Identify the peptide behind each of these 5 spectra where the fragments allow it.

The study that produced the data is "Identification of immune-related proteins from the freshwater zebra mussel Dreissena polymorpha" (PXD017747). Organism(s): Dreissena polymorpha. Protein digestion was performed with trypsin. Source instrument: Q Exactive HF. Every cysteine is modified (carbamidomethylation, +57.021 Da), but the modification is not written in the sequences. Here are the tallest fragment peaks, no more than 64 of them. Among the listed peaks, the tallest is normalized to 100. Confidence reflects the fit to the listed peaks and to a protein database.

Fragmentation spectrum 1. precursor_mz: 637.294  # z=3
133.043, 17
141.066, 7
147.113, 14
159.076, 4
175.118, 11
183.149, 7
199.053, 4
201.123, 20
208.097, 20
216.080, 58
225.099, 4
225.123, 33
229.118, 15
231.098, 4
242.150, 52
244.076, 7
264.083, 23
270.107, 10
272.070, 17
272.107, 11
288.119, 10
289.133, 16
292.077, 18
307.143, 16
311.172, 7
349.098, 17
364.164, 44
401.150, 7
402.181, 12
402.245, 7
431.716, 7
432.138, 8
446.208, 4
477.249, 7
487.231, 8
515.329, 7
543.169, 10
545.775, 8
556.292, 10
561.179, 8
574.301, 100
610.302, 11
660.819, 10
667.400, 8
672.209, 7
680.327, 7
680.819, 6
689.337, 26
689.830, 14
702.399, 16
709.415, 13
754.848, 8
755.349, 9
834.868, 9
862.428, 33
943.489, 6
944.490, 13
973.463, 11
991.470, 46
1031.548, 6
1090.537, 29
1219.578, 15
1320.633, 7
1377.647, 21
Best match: LQCMGTEVECKPIGCK 0.75 or another sequence or form 0.25
Peaks accounted for: 574.301 is y5, 242.150 is b2, 991.470 is y8, 364.164 is y3, 862.428 is y7, 225.123 is b2-17, 1090.537 is y9, 264.083 is internal CM-28, 1377.647 is y12, 201.123 is internal EV-28, 292.077 is internal CM, 133.043 is imm. C(cam), 349.098 is internal CMG, 702.399 is y6, 307.143 is y2, 289.133 is y2-18, 1219.578 is y10, 229.118 is internal EV, 147.113 is y1, 402.181 is b3, 973.463 is y8-18, 288.119 is internal GTE, 270.107 is internal GTE-18, 660.819 is y11^2+, 834.868 is y14^2+, 755.349 is y13^2+ M+1, 754.848 is y13^2+, 487.231 is y8-18^2+, 545.775 is y9^2+, 477.249 is y4, 141.066 is internal GT-18, 431.716 is y7^2+, 1320.633 is y11, 680.327 is y12-18^2+, 680.819 is y12-17^2+, 159.076 is internal GT, 231.098 is internal TE

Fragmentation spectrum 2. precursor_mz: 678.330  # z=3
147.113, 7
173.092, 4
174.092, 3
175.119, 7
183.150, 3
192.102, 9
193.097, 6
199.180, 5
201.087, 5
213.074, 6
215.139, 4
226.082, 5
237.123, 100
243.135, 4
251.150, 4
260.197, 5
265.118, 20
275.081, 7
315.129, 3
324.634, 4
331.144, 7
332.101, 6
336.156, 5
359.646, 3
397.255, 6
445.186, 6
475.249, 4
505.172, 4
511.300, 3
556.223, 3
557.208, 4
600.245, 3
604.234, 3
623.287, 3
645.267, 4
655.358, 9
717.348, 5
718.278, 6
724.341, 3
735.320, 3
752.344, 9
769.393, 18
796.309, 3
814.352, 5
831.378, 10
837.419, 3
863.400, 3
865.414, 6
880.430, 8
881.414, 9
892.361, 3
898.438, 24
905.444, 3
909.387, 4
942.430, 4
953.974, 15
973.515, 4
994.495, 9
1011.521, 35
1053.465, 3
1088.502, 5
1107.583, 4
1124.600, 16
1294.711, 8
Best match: TYAENCGLIIENGSNHLK 0.75 or another sequence or form 0.25
Peaks accounted for: 237.123 is a2, 1011.521 is y9, 898.438 is y8, 265.118 is b2, 769.393 is y7, 1124.600 is y10, 881.414 is y8-17, 655.358 is y6, 994.495 is y9-17, 880.430 is y8-18, 1294.711 is y12, 331.144 is internal CGL, 275.081 is internal NC, 147.113 is y1, 332.101 is internal NCG, 445.186 is internal NCGL, 397.255 is y3, 201.087 is internal AE, 260.197 is y2, 336.156 is b3, 1107.583 is y10-17, 215.139 is internal IE-28, 243.135 is internal IE, 251.150 is internal HL, 173.092 is internal AE-28, 315.129 is internal AEN, 511.300 is y4

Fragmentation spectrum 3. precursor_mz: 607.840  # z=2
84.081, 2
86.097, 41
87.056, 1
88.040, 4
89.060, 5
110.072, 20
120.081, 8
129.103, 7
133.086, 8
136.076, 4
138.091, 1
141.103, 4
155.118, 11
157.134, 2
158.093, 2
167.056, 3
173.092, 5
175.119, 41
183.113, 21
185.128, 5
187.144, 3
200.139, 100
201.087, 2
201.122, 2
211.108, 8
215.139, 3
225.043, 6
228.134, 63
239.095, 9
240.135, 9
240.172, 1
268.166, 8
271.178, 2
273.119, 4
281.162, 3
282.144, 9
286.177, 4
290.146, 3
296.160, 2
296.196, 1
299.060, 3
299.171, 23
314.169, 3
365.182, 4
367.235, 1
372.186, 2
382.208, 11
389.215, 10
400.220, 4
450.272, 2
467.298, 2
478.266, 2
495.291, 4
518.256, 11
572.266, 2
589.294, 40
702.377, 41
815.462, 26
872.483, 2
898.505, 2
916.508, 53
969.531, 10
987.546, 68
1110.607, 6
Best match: NLATLLAEVDR 0.75 or another sequence or form 0.25
Peaks accounted for: 200.139 is a2, 987.546 is y9, 228.134 is b2, 916.508 is y8, 175.119 is y1, 86.097 is imm. L/I, 702.377 is y6, 589.294 is y5, 815.462 is y7, 299.171 is b3, 518.256 is y4, 382.208 is b4-18, 389.215 is y3, 969.531 is y9-18, 282.144 is b3-17, 211.108 is b2-17, 268.166 is internal LAT-18, 185.128 is internal LA, 173.092 is internal AT, 88.040 is imm. D, 273.119 is y2-17, 400.220 is b4, 495.291 is b5-18, 286.177 is internal LAT, 290.146 is y2, 187.144 is internal TL-28, 215.139 is internal TL, 281.162 is b3-18, 314.169 is internal LAE, 372.186 is y3-17, 157.134 is internal LA-28, 898.505 is y8-18, 158.093 is y1-17, 296.160 is internal LAE-18, 572.266 is y5-17, 201.087 is internal AE, 271.178 is a3, 87.056 is a1

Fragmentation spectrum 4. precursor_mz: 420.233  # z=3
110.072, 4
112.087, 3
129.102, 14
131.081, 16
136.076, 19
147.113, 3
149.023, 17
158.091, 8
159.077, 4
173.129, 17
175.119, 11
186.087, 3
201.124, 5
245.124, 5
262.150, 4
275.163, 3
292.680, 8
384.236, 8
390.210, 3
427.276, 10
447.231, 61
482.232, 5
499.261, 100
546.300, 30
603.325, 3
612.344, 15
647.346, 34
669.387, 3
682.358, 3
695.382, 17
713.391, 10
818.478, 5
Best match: RINDITVGQSR 0.75 or another sequence or form 0.25
Peaks accounted for: 499.261 is b4, 447.231 is y4, 647.346 is y6, 546.300 is y5, 173.129 is internal TV-28, 695.382 is b6-18, 612.344 is b5, 175.119 is y1, 713.391 is b6, 158.091 is y1-17, 384.236 is b3, 482.232 is b4-17, 201.124 is internal TV, 245.124 is y2-17, 262.150 is y2, 390.210 is y3, 112.087 is imm. R-17, 186.087 is internal GQ

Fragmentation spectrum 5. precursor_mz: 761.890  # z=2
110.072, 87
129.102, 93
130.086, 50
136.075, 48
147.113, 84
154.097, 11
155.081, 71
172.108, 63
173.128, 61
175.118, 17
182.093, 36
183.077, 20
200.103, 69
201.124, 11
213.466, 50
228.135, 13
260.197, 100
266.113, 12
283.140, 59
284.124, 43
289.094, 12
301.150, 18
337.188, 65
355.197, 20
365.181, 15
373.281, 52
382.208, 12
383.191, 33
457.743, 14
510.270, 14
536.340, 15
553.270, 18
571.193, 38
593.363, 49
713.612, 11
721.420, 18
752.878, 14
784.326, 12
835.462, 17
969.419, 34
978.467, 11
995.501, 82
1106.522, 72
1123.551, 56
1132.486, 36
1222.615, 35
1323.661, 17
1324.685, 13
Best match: QATVQCNQGYLLK 0.75 or another sequence or form 0.25
Peaks accounted for: 260.197 is y2, 129.102 is y1-18, 147.113 is y1, 995.501 is y8, 1106.522 is y9-17, 200.103 is b2, 172.108 is a2, 173.128 is internal TV-28, 283.140 is b3-18, 1123.551 is y9, 373.281 is y3, 130.086 is y1-17, 593.363 is y5, 136.075 is imm. Y, 284.124 is b3-17, 182.093 is b2-18, 1132.486 is b10-18, 1222.615 is y10, 969.419 is b9-18, 383.191 is b4-17, 183.077 is b2-17, 721.420 is y6, 301.150 is b3, 835.462 is y7, 1323.661 is y11, 536.340 is y4, 510.270 is b5-18, 752.878 is prec-18^2+, 228.135 is internal VQ, 382.208 is b4-18, 784.326 is b7-18, 289.094 is internal QC, 978.467 is y8-17, 201.124 is internal TV